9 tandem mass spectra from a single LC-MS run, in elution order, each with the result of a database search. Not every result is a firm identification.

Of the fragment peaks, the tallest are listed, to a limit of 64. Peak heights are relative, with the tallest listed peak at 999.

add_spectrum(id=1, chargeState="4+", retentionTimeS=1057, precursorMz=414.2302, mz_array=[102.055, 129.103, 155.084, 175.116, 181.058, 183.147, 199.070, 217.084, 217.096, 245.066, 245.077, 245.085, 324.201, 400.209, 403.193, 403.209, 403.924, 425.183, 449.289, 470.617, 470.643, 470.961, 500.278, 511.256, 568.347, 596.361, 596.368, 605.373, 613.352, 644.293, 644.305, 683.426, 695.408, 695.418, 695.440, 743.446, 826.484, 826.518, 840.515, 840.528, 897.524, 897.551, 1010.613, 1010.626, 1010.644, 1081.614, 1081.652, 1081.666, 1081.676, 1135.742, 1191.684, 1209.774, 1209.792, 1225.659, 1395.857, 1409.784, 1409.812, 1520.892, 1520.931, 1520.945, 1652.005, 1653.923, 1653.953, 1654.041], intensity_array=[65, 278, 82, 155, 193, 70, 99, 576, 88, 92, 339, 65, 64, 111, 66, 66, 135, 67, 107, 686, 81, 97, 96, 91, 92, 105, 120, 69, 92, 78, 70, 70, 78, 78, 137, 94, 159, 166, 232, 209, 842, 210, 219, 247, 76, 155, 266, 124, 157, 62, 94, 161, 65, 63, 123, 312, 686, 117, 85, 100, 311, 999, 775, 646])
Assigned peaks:
175.116,y1
743.446,y6
840.515,y7
897.524,y8
1010.613,y9
1081.652,y10
1209.774,y11
605.373,y11^2+
403.924,y11^3+
1409.812,y13
470.617,y13^3+
245.077,b2
644.293,b6
613.352,y5-NH3
596.368,y11-H2O^2+
1520.892,y14-H2O
217.084,a2
102.055,immonium E
Likeliest peptide: DEAEKALGPLLARDR
Posterior probability: 0.99
Other contenders: none in contention
Chemical formula: C70H120N22O24; Calculated monoisotopic mass: 1652.8846 Da; Precursor error: +4.3 ppm; Taxon: Homo sapiens; Neutral mass: 1652.892 Da; Order not fixed by the main ion series: D1-E2, A3-E4, L10-D14

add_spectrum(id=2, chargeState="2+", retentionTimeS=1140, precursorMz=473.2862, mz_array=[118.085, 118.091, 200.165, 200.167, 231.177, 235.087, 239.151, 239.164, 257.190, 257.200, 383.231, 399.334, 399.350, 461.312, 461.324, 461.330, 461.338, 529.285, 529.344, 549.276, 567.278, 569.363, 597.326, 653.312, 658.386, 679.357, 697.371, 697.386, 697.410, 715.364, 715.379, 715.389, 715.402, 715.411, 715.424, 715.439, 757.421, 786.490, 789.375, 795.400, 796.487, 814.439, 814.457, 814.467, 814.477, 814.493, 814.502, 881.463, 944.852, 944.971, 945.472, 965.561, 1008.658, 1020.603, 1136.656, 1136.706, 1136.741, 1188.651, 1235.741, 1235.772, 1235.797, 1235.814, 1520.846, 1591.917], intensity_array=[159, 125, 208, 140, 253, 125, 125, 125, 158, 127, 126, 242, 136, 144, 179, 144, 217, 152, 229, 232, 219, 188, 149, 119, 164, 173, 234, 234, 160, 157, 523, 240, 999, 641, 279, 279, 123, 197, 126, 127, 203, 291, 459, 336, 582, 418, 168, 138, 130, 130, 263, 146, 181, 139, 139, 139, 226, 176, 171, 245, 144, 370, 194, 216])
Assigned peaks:
231.177,y2
529.285,b5
715.402,b7
814.467,b8
697.386,b7-H2O
796.487,b8-H2O
Likeliest peptide: GEKTISVVL
Posterior probability: 0.60
Other contenders: something else 0.40
Neutral mass: 944.558 Da

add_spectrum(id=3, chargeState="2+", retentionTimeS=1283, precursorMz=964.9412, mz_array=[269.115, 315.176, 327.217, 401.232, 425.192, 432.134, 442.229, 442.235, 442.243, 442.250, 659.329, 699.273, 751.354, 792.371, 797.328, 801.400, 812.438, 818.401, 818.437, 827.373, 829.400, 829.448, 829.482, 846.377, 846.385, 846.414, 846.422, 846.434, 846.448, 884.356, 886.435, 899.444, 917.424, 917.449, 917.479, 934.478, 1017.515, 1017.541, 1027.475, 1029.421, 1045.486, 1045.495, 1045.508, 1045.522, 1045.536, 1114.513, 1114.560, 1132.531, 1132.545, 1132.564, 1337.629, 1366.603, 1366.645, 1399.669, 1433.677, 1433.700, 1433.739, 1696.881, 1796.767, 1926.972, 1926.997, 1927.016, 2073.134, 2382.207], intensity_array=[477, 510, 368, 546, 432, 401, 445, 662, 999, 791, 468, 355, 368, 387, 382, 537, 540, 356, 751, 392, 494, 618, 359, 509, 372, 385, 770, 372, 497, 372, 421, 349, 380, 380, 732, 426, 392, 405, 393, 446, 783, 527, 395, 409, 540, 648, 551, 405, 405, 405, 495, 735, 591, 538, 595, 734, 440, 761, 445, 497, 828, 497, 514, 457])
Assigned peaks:
797.328,y7
884.356,y8
327.217,b3
442.243,b4
846.414,b7
917.449,b8
1045.508,b9
1132.545,b10
1366.645,b12
829.400,b7-NH3
899.444,b8-H2O
1017.515,a9
432.134,int(DDNS)
Likeliest peptide: RAVDFQEAQSYADDNSL
Posterior probability: 0.90
Other contenders: none in contention
Chemical formula: C81H121N23O32; Calculated monoisotopic mass: 1927.8548 Da; Precursor error: +6.8 ppm; Taxon: Homo sapiens; Neutral mass: 1927.868 Da; Order not fixed by the main ion series: R1-V3, F5-E7, Y11-A12, D13-L17

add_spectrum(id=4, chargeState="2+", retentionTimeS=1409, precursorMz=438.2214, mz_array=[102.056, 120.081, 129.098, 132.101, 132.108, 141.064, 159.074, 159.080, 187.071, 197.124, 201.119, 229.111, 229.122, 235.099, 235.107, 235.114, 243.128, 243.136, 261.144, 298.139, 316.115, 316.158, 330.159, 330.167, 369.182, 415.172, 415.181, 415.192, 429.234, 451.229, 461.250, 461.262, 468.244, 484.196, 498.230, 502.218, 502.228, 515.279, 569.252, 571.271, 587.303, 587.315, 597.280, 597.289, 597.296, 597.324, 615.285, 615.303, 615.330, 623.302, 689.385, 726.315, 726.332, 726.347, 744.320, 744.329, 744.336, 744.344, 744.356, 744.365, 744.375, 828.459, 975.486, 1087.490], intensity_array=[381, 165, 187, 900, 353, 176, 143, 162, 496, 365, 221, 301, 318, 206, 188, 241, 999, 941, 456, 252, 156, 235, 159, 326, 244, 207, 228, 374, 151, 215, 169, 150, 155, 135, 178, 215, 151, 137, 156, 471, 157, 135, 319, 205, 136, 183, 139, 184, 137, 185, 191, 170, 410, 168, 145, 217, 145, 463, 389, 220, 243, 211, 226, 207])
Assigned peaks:
132.101,y1
261.144,y2
461.262,y4
689.385,y6
187.071,b2
415.181,b4
502.218,b5
615.303,b6
744.344,b7
243.136,y2-H2O
484.196,b5-H2O
597.289,b6-H2O
726.332,b7-H2O
159.074,a2
587.303,a6
330.167,int(ESI)
429.234,int(VESI)
102.056,immonium E
Likeliest peptide: GEVESIEL
Posterior probability: 0.85
Other contenders: something else 0.15
Chemical formula: C37H62N8O16; Calculated monoisotopic mass: 874.4284 Da; Precursor error: -0.1 ppm; Taxon: Homo sapiens; Neutral mass: 874.428 Da; Order not fixed by the main ion series: G1-E2, V3-E4

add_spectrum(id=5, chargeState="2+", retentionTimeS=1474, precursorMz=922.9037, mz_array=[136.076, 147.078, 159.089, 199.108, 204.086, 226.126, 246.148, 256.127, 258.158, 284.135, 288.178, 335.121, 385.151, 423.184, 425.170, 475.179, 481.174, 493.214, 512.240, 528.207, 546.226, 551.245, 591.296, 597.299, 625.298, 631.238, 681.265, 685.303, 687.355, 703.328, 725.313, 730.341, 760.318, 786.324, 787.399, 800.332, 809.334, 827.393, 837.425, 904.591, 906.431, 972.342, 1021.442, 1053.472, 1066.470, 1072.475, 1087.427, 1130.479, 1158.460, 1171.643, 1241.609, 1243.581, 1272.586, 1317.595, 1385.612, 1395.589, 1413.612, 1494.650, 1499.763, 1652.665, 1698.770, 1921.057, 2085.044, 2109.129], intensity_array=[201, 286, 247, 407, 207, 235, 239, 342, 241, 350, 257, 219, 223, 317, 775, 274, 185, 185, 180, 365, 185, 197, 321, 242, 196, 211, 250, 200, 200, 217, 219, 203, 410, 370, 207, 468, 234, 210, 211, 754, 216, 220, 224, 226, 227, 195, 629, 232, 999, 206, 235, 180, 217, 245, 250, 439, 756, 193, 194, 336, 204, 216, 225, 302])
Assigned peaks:
147.078,y1
246.148,y2
687.355,y6
1317.595,y12
284.135,b3
528.207,b5
1087.427,b10
1158.460,b11
1413.612,b14
800.332,b15^2+
1698.770,b16
1243.581,y11-NH3
1395.589,b14-H2O
256.127,a3
1130.479,a11
1385.612,a14
475.179,int(YHCA)
136.076,immonium Y
159.089,immonium W
Likeliest peptide: GPEDEGVYHCAPSAWVQ
Posterior probability: 0.90
Other contenders: none in contention
Chemical formula: C81H113N21O27S; Calculated monoisotopic mass: 1843.7835 Da; Precursor error: +5.0 ppm; Taxon: Homo sapiens; Neutral mass: 1843.793 Da; Order not fixed by the main ion series: G1-E3, D4-E5, G6-C10, P12-A14

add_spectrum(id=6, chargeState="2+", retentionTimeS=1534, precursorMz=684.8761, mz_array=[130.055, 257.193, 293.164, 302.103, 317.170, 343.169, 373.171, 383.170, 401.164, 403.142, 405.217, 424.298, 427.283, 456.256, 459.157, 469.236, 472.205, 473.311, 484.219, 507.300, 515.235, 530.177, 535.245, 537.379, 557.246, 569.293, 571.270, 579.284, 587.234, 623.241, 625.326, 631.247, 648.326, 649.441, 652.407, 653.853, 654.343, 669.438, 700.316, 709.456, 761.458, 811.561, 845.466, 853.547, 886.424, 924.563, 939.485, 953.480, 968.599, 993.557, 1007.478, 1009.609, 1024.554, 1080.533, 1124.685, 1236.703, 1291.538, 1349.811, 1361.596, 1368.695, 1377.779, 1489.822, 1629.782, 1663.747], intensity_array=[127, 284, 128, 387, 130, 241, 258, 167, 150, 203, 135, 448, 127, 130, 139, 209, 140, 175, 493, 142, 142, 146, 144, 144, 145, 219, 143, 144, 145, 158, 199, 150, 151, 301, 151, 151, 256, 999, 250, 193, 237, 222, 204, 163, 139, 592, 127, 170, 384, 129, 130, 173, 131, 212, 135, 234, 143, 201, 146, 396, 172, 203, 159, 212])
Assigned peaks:
473.311,y4
669.438,y6
853.547,y8
427.283,y8^2+
968.599,y9
1124.685,y11
302.103,b3
401.164,b4
587.234,b6
700.316,b7
1024.554,b10
1236.703,b12
652.407,y6-NH3
383.170,b4-H2O
373.171,a4
343.169,int(GVDA)
424.298,int(PVKV)
537.379,int(PVKVL)
Likeliest peptide: DEGVDAIPVKVLN
Posterior probability: 0.99
Other contenders: none in contention
Chemical formula: C60H101N15O21; Calculated monoisotopic mass: 1367.7296 Da; Precursor error: +5.8 ppm; Taxon: Homo sapiens; Neutral mass: 1367.738 Da; Order not fixed by the main ion series: D1-E2, P8-V9, V11-L12

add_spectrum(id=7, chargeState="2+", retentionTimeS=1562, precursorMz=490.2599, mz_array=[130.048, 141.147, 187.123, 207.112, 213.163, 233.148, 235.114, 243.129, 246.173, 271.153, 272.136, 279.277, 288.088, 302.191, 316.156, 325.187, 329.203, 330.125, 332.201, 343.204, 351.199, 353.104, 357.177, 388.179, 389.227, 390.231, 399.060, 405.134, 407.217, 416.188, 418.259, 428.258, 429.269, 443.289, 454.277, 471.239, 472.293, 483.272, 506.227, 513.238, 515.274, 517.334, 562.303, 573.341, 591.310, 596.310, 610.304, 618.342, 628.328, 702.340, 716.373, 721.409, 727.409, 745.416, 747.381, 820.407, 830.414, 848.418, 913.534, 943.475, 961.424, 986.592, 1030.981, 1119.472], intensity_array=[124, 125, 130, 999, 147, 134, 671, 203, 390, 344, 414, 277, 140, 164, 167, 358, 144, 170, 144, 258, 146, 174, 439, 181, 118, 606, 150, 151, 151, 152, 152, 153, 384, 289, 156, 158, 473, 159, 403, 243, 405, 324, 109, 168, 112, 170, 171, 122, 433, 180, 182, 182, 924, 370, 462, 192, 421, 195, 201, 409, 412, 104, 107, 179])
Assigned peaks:
233.148,y2
745.416,y7
235.114,b2
506.227,b5
747.381,b7
848.418,b8
343.204,y3-H2O
628.328,y6-H2O
727.409,y7-H2O
316.156,b3-H2O
830.414,b8-H2O
207.112,a2
357.177,int(DLQ)
Likeliest peptide: AYVGDLQTL
Posterior probability: 0.70
Other contenders: something else 0.30
Neutral mass: 978.505 Da

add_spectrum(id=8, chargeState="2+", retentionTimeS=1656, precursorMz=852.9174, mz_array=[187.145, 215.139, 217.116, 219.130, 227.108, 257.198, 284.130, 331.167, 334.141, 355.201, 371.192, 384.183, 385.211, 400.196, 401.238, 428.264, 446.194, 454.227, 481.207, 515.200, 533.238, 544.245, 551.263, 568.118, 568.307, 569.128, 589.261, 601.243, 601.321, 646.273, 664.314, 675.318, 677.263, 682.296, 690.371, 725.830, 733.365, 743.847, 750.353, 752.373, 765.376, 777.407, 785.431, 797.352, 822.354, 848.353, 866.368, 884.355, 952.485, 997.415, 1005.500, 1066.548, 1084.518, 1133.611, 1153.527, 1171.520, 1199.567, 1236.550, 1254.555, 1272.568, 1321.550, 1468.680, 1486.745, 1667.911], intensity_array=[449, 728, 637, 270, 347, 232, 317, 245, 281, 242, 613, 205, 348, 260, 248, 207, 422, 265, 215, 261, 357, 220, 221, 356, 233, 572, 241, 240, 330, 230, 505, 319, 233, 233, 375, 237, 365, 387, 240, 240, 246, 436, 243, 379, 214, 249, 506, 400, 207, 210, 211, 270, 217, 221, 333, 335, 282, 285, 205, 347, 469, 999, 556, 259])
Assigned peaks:
219.130,y2
331.167,b3
446.194,b4
533.238,b5
797.352,b7
884.355,b8
997.415,b9
1084.518,b10
1171.520,b11
1272.568,b12
1486.745,b14
743.847,b14^2+
690.371,y7-H2O
515.200,b5-H2O
866.368,b8-H2O
1153.527,b11-H2O
1254.555,b12-H2O
1468.680,b14-H2O
Likeliest peptide: DSKDSTYSLSSTLTLS
Posterior probability: 0.99
Other contenders: none in contention
Chemical formula: C71H117N17O31; Calculated monoisotopic mass: 1703.8101 Da; Precursor error: +5.9 ppm; Neutral mass: 1703.820 Da; Order not fixed by the main ion series: D1-K3, T6-Y7, L13-T14, L15-S16

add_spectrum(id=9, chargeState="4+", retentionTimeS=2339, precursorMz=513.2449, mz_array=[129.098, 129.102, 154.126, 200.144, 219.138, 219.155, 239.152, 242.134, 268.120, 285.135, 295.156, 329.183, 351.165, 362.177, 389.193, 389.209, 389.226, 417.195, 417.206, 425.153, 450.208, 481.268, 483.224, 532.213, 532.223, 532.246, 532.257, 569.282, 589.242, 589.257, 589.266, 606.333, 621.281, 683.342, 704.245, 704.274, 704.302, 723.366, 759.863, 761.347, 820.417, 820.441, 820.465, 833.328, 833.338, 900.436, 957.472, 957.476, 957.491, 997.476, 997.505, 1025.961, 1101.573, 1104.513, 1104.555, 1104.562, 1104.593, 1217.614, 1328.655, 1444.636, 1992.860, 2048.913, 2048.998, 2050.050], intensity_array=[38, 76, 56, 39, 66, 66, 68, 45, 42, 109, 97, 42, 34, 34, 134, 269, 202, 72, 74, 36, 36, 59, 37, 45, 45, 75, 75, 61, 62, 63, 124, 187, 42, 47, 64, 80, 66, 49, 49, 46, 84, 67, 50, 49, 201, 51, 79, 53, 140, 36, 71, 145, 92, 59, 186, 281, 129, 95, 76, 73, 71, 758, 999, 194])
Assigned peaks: none made
Likeliest peptide: no peptide assigned
Neutral mass: 2048.950 Da

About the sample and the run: Taxonomy: Homo sapiens. Experimental condition: run type: fraction series; strain: IHW09075; material: HLA-homozygous B lymphoblastoid cells; medium: RPMI with 15% fetal bovine serum and sodium pyruvate; extract: HLA-DQ-bound peptides (SPVL3 antibody affinity eluate); fraction: RP-HPLC fraction 21. Take into account that no protease digestion was applied to these peptides. Acquisition instrument: TripleTOF 5600.